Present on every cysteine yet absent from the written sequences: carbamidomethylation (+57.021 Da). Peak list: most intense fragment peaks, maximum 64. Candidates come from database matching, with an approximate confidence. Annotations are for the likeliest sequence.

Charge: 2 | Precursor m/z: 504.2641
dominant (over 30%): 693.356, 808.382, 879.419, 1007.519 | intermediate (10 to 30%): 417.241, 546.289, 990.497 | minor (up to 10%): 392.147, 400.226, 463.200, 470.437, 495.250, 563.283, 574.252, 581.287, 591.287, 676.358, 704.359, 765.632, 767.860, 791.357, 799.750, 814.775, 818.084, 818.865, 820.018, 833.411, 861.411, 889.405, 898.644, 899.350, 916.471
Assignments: y3 +LER at 417.241, y4 +E at 546.289, y5 +F at 693.356, y6 +D at 808.382, y7 +A at 879.419, b6 at 704.359, b7 +E at 833.411, y3-NH3 at 400.226, y6-NH3 at 791.357, y7-H2O at 861.411, b5-NH3 at 574.252, parent-H2O++ at 495.250, parent at 1007.519, internal DFE at 392.147
Proposed peptide: KADFELER
Est. probability: 0.70
Other possibilities: KADFEIER (confidence 0.25)
Observed mass: 1006.514 Da

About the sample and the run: Species sampled: Pythium sp. PV So7. The study profiles the secreted/extracellular proteome (secretome) of the human and animal pathogenic oomycete Pythium insidiosum, strain Pi-S, a clinical isolate. Cell-free culture filtrates from cultures grown at ambient (25 °C) and body (37 °C) temperature were analysed in duplicate to find temperature-responsive secreted proteins. The sample: strain: Pi-S; material: cell-free culture filtrate; medium: Sabouraud dextrose broth; time: 7 days; treatment: 37 °C (body temperature). Cleavage enzyme: trypsin. MS/MS acquired on Bruker Daltonics micrOTOF series.